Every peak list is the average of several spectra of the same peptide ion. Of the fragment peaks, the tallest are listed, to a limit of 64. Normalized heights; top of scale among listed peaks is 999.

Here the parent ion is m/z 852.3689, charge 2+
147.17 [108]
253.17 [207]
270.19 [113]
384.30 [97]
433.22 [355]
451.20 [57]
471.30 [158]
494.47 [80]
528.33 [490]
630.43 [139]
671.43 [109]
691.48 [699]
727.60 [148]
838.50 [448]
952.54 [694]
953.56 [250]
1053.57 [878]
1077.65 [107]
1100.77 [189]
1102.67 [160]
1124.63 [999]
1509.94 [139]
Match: MDWM[Oxidation]ATNFYGQPAR
Probability correct: 98%
Modifications: oxidation on M4 | Molecular formula: C75H106N20O22S2 | Matched intensity: 75% | Cleavages seen: 8 of 13 | Residues whose order the peaks leave open: M1-W3, Q11-R14
Matched peaks:
- 471.30: y4+
- 528.33: y5+
- 691.48: y6+
- 838.50: y7+
- 952.54: y8+
- 1053.57: y9+
- 1124.63: y10+
- 433.22: b3+
- 953.56: y8+ M+1

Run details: Organism: Zea mays. Method used for fragmentation: HCD. Fragments were measured at unit resolution, so match them within 0.5 m/z.